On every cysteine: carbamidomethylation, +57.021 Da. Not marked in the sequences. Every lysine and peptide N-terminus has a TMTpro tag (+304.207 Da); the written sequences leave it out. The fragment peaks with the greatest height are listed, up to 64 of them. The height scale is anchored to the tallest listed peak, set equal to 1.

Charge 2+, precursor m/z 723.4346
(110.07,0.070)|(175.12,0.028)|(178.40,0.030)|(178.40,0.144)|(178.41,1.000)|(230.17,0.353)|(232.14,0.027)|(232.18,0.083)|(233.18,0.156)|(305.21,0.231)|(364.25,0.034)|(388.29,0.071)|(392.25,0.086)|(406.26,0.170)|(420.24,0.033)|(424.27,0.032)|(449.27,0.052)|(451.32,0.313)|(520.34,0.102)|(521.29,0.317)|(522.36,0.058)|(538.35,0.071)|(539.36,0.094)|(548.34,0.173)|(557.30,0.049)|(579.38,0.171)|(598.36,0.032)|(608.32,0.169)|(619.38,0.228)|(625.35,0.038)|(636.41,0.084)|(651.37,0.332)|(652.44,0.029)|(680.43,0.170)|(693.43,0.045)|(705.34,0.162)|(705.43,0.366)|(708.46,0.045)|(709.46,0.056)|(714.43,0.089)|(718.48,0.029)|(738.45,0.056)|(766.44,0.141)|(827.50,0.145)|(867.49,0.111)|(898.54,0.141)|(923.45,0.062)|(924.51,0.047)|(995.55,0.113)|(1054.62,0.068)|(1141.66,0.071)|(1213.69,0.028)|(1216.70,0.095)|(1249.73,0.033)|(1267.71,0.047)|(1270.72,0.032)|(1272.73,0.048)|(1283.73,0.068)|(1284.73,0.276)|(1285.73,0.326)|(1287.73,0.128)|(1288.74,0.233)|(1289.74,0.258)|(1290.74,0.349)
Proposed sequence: SGVAFTGAK
How sure: 0.99
Modifications: only the fixed ones | Molecular formula: C53[13C]14H110N12[15N]4O18 | Calculated mass: 1444.8535 Da | Precursor error: +0.8 ppm | Bond coverage: 8 of 8 | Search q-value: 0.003 | Protein: Thymidylate kinase (DTYMK, P23919) | Position in protein: 101-109 | Organism: Homo sapiens | Neutral mass: 1444.855 Da | Specificity: one end was not made by the enzyme | Order not fixed by the main ion series: none
Peak identities: 305.21 -> whole tag | 364.25 -> a(1) | 392.25 -> b(1) | 449.27 -> b(2) | 451.32 -> y(1) | 520.34 -> a(3) | 522.36 -> y(2) | 548.34 -> b(3) | 579.38 -> y(3) | 619.38 -> b(4) | 680.43 -> y(4) | 714.43 -> prec-H2O^2 | 738.45 -> a(5) | 766.44 -> b(5) | 827.50 -> y(5) | 867.49 -> b(6) | 898.54 -> y(6) | 924.51 -> b(7) | 995.55 -> b(8) | 1054.62 -> y(8)

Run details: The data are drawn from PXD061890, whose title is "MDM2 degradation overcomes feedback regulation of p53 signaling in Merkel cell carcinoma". The analysed material came from Homo sapiens. The proteins underwent trypsin digestion. Acquisition details: instrument Orbitrap Fusion Lumos, fragmentation HCD.